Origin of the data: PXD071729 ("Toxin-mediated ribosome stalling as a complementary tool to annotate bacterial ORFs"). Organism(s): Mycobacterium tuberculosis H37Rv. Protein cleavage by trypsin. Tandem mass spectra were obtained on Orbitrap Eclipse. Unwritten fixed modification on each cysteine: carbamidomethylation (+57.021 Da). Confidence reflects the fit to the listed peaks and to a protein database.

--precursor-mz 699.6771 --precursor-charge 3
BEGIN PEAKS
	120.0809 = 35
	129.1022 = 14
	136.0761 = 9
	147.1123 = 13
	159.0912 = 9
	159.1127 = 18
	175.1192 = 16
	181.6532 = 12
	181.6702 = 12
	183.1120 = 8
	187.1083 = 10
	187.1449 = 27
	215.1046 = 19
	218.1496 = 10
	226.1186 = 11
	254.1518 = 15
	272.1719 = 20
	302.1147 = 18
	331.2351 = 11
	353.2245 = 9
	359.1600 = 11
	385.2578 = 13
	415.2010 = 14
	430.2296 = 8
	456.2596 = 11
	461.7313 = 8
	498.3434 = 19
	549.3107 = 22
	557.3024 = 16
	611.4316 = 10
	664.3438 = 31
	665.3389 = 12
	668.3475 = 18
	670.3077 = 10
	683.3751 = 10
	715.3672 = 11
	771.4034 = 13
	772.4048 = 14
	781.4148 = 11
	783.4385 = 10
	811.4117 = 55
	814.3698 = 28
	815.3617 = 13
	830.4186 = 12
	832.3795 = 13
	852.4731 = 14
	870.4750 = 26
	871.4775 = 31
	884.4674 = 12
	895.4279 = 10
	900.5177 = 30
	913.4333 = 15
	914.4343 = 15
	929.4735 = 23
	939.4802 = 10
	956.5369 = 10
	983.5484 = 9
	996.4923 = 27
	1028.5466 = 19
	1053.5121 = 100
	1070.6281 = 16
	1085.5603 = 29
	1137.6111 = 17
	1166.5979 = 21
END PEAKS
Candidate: VDSGVETGSVIGGQFDSMLAK - 99%
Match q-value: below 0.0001; Protein: Biotin-dependent acyl-coenzyme A carboxylase alpha3 subunit (accA3, P96890); Protein positions: 377-397; Organism: Mycobacterium tuberculosis; Measured neutral mass: 2096.009 Da; Stretches of unproven order: V1-D2, S3-G4, V5-S9, S17-M18
Assigned peaks:
BEGIN PEAKS
	120.0809 = 35 immonium F
	129.1022 = 14 y1-H2O+
	136.0761 = 9 n/a
	147.1123 = 13 y1+
	159.0912 = 9 n/a
	159.1127 = 18 n/a
	175.1192 = 16 n/a
	181.6532 = 12 n/a
	181.6702 = 12 n/a
	183.1120 = 8 n/a
	187.1083 = 10 a2+
	187.1449 = 27 n/a
	215.1046 = 19 b2+
	218.1496 = 10 y2+
	226.1186 = 11 n/a
	254.1518 = 15 n/a
	272.1719 = 20 n/a
	302.1147 = 18 n/a
	331.2351 = 11 y3+
	353.2245 = 9 n/a
	359.1600 = 11 b4+
	385.2578 = 13 n/a
	415.2010 = 14 n/a
	430.2296 = 8 n/a
	456.2596 = 11 n/a
	461.7313 = 8 y8-NH3++
	498.3434 = 19 n/a
	549.3107 = 22 y5+
	557.3024 = 16 n/a
	611.4316 = 10 n/a
	664.3438 = 31 y6+
	665.3389 = 12 n/a
	668.3475 = 18 y13-NH3++
	670.3077 = 10 b7-H2O+
	683.3751 = 10 n/a
	715.3672 = 11 n/a
	771.4034 = 13 n/a
	772.4048 = 14 n/a
	781.4148 = 11 n/a
	783.4385 = 10 n/a
	811.4117 = 55 y7+
	814.3698 = 28 b9-H2O+
	815.3617 = 13 n/a
	830.4186 = 12 n/a
	832.3795 = 13 b9+
	852.4731 = 14 n/a
	870.4750 = 26 n/a
	871.4775 = 31 n/a
	884.4674 = 12 n/a
	895.4279 = 10 n/a
	900.5177 = 30 n/a
	913.4333 = 15 b10-H2O+
	914.4343 = 15 b10-H2O+ 13C
	929.4735 = 23 n/a
	939.4802 = 10 y8+
	956.5369 = 10 n/a
	983.5484 = 9 n/a
	996.4923 = 27 y9+
	1028.5466 = 19 n/a
	1053.5121 = 100 y10+
	1070.6281 = 16 n/a
	1085.5603 = 29 n/a
	1137.6111 = 17 n/a
	1166.5979 = 21 y11+
END PEAKS
Apparently also in the isolation window: SVVTGRDDVVGIDSSIILPR (3+), giving 175.1192 y1+, 272.1719 y2+, 385.2578 y3+, 498.3434 y4+, 611.4316 y5+, 900.5177 y8+, 929.4735 b9+, 1028.5466 b10+, 1070.6281 y10+